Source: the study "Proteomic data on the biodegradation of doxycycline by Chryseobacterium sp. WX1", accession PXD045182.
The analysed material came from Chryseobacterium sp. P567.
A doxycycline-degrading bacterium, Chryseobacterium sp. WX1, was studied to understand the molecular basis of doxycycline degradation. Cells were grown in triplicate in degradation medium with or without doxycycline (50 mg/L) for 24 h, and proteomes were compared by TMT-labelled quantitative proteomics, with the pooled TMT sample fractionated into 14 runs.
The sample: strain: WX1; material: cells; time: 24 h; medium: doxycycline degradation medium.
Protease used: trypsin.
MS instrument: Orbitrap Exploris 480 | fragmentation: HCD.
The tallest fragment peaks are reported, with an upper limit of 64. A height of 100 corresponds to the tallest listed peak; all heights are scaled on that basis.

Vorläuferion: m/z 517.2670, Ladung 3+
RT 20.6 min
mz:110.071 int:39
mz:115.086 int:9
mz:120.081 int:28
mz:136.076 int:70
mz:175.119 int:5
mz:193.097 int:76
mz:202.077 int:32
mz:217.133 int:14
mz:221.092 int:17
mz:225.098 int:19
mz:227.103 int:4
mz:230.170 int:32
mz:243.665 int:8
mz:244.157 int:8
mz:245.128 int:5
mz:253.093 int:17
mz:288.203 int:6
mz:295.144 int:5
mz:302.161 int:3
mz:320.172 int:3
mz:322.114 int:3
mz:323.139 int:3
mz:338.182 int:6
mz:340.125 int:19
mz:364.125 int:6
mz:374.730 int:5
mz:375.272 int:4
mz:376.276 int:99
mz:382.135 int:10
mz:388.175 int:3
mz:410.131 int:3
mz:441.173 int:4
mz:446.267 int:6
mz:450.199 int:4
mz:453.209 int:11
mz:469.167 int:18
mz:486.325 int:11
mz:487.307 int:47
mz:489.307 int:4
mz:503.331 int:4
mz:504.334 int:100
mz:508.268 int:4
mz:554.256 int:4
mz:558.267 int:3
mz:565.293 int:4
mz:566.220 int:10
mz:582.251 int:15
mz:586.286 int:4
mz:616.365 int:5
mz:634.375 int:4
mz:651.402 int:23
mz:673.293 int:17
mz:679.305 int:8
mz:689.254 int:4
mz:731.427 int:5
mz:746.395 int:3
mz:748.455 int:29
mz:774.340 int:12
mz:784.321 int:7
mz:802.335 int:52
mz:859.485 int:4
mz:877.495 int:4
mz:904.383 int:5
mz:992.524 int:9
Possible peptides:
* GYISHDEPFQK(+229.16), probability 99%
Mods: a TMT 6/10/11-plex tag on K11
Calculated mass: 1548.7775 Da
Bonds covered: 8 of 10
Residues the ladder does not order: G1-Y2, I3-S4
Labelled peaks: 110.071 (H immonium), 120.081 (F immonium), 136.076 (Y immonium), 193.097 (a2), 217.133 (int PF-28), 221.092 (b2), 225.098 (int SH), 227.103 (int EP), 230.170 (tag ion), 244.157 (y2-17(2+)), 245.128 (int PF), 253.093 (int HD), 320.172 (int ISH-18), 322.114 (int SHD-18), 338.182 (int ISH), 340.125 (int SHD), 364.125 (int HDE-18), 374.730 (y4(2+)), 376.276 (y1), 382.135 (int HDE), 450.199 (b8(2+)), 453.209 (int ISHD), 469.167 (int SHDE), 486.325 (y2-18), 487.307 (y2-17), 504.334 (y2), 558.267 (b5), 565.293 (y7(2+)), 634.375 (y3-17), 651.402 (y3), 673.293 (b6), 731.427 (y4-17), 748.455 (y4), 774.340 (a7), 784.321 (b7-18), 802.335 (b7), 859.485 (y5-18), 877.495 (y5), 992.524 (y6)